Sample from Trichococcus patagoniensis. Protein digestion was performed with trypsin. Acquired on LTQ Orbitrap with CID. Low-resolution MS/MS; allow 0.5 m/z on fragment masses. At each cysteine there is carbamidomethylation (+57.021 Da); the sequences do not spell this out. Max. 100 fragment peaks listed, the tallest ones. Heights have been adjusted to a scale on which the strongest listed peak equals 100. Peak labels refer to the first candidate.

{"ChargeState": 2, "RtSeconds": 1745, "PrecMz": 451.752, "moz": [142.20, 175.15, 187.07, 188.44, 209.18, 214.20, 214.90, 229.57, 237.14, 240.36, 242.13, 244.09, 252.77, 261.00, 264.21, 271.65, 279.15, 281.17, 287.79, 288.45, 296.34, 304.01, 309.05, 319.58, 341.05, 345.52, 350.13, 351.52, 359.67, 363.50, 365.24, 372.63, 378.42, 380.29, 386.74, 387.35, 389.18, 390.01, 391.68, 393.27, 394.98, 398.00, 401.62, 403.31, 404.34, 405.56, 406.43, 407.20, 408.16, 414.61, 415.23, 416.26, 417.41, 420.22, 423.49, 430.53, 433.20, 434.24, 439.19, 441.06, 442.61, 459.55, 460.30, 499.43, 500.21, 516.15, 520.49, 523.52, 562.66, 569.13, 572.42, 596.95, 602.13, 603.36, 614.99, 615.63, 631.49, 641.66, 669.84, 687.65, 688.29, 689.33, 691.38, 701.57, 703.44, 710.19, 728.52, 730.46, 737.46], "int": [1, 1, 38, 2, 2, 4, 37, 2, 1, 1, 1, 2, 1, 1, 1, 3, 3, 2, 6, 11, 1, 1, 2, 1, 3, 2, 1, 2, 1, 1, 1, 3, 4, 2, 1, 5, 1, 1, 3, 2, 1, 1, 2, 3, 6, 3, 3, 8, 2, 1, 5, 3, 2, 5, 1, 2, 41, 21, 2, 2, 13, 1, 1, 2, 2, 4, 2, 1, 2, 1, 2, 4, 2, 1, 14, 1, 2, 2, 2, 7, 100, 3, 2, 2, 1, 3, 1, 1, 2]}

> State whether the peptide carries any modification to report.
No reportable modification.

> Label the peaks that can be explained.
187.07 a_2, 214.90 b_2, 442.61 p-H2O^2+, 516.15 y_4, 614.99 b_6, 688.29 y_6, 689.33 y_6 iso1, 710.19 b_7-H2O

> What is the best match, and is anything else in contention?
TLGDLDLR
Chance of being right: 0.99
Other contenders: n/a

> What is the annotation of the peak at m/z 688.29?
The peak at m/z 688.29 is the ion y_6, which here means the last 6 residues (GDLDLR), charge 1+.

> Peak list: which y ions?
y4 and y6.